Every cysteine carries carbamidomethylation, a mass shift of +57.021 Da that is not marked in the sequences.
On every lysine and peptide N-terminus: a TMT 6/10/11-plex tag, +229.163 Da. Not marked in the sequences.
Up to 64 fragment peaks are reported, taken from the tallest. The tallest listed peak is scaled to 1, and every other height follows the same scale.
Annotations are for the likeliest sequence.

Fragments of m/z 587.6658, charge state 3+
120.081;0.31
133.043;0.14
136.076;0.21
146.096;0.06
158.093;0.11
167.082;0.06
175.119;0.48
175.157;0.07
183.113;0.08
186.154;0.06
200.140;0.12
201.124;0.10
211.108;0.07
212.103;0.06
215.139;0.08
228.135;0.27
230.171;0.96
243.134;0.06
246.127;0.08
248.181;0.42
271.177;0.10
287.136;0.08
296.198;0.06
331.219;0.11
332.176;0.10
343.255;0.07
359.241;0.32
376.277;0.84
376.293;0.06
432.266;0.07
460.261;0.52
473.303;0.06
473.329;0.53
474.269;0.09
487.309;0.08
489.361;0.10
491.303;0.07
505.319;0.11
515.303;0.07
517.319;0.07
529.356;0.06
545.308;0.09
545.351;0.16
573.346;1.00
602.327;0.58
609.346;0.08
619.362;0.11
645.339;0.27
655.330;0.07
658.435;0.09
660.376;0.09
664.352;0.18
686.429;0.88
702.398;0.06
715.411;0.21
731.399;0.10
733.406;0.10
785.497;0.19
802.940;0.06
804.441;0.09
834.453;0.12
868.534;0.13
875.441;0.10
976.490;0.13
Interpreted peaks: y(1) +R (175.119) | y(3) +AL (359.241) | y(4) +D (474.269) | y(5) +A (545.308) | y(6) +G (602.327) | y(7) +L (715.411) | y(8) +C (875.441) | y(9) +T (976.490) | b(1) +T (331.219) | b(2) +E (460.261) | b(3) +L (573.346) | b(4) +L (686.429) | b(5) +V (785.497) | y(1)-NH3 (158.093) | y(2)-NH3 (271.177) | b(6)-H2O (868.534) | a(2) (432.266) | a(3) (545.351) | a(4) (658.435) | int. VT-H2O (183.113) | int. VT (201.124) | int. EL-CO (215.139) | int. EL (243.134) | immonium C(cam) (133.043) | tag ion (230.171)
Candidates, best first: {"TELLVTCLGADALR": "confident"}
Formula: C73[13C]4H134N19[15N]O24S; Mass error: +2.9 ppm; Matched intensity: 56%; Protein's organism: Mus musculus; Measured neutral mass: 1759.976 Da; Order taken from the database: A12-L13

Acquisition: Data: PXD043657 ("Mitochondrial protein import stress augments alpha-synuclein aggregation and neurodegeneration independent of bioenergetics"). Organism of origin: Mus musculus. Recorded for this sample: material: spinal cord, Triton X-100 insoluble fraction; extract: 0.5% Triton X-100 insoluble fraction. The digest was prepared with trypsin. Spectra were acquired on Orbitrap Fusion Lumos.